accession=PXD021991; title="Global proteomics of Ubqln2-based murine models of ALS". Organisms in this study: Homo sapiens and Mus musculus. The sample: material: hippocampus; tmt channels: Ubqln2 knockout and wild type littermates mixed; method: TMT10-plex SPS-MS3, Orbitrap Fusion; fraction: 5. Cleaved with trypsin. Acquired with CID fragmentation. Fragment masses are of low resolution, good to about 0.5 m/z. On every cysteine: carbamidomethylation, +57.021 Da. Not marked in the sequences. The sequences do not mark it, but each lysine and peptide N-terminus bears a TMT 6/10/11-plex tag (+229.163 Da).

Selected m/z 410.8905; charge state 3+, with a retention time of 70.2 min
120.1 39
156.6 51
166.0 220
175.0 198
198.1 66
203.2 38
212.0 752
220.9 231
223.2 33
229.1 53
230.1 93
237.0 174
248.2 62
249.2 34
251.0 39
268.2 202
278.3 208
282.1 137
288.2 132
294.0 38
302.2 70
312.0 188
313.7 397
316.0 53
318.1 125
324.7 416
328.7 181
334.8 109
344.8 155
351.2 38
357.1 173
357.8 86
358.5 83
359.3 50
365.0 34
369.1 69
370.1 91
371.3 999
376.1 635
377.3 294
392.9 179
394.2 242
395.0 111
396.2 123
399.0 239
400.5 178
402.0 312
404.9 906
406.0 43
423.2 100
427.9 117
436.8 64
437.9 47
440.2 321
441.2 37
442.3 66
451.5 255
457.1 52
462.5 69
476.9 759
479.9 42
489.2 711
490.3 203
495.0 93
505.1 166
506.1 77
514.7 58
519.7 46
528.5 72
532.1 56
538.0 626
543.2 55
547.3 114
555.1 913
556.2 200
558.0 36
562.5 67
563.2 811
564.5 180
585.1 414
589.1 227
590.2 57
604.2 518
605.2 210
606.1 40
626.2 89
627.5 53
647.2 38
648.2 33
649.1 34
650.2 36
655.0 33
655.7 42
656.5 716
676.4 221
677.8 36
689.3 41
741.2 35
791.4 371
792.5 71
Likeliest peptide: FWIDQHR [secure]
Modified residues: only the fixed ones | Calculated monoisotopic mass: 1229.6508 Da | Mass error: -0.9 ppm | Matched intensity: 26% | Cleavages seen: 6 of 6 | Organism: Mus musculus | Observed mass: 1229.650 Da | Residues the ladder does not order: none
Peak identities:
| m/z | ion |
|---|---|
| 120.1 | F immonium |
| 175.0 | y1 |
| 278.3 | y4++ |
| 312.0 | y2 |
| 334.8 | y5++ |
| 396.2 | b4++ |
| 404.9 | parent-H2O+++ |
| 423.2 | y3-NH3 |
| 427.9 | y6++ |
| 440.2 | y3 |
| 441.2 | y3 iso1 |
| 555.1 | y4 |
| 556.2 | y4 iso1 |
| 563.2 | b2 |
| 676.4 | b3 |
| 791.4 | b4 |
| 792.5 | b4 iso1 |